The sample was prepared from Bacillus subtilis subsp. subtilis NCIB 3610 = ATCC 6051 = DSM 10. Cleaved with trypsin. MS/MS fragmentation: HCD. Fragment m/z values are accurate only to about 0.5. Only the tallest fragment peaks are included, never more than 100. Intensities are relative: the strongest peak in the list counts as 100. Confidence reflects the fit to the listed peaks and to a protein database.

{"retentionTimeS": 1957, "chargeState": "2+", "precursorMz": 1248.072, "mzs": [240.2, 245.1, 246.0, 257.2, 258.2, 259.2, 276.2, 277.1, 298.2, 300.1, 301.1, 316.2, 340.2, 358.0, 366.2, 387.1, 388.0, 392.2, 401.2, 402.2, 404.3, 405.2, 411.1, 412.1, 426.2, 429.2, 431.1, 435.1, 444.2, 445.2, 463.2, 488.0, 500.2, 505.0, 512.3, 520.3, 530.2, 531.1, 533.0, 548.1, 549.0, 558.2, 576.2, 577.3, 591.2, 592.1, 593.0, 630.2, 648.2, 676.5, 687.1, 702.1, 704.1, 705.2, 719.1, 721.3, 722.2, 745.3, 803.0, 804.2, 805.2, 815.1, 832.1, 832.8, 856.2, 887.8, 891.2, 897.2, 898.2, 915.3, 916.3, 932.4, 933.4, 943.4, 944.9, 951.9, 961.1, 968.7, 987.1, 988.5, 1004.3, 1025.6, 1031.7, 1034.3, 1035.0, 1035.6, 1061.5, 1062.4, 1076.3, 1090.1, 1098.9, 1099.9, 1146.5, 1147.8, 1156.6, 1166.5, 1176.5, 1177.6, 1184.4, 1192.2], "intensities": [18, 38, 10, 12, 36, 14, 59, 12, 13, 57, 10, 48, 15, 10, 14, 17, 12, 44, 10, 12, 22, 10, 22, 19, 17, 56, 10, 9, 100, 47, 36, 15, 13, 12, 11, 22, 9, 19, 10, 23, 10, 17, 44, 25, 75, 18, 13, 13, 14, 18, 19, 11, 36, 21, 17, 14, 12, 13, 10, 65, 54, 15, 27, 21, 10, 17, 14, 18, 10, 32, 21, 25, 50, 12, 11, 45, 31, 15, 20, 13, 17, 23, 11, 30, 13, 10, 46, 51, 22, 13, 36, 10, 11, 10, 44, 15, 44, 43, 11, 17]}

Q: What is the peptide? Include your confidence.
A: IADEFQQTAAEDDEQGRFPAEK - firm

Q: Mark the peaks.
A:
276.2: y2
300.1: b3
401.2: a4
411.1: b4-H2O
426.2: y4-H2O
429.2: b4
444.2: y4
558.2: b5-H2O
576.2: b5
591.2: y5
592.1: y5 iso1
704.1: b6
705.2: b6 iso1
915.3: b8-H2O
932.4: y8
933.4: b8
1004.3: b9
1061.5: y9
1098.9: y19²⁺
1176.5: y10

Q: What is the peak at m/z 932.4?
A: The peak at m/z 932.4 comes from y8, that is, the last 8 residues (QGRFPAEK), charge 1+.

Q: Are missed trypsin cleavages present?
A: The count is 1, after R17.